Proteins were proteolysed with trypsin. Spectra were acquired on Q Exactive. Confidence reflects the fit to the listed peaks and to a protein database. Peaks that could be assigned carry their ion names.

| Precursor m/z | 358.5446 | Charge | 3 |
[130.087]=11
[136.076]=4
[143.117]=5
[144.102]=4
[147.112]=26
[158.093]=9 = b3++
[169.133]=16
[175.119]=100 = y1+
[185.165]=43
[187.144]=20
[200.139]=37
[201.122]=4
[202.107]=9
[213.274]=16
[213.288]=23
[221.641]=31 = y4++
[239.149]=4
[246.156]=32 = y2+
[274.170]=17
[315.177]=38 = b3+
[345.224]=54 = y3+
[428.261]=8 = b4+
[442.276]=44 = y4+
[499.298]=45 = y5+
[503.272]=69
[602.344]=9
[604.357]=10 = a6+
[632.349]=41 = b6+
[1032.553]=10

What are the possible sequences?
GTRIFGPVAR
Confidence: 99%

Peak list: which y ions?
y1, y2, y3, y4 and y5.

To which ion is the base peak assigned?
Identity of m/z 175.119: y1+ - the last residue (R), charge 1+.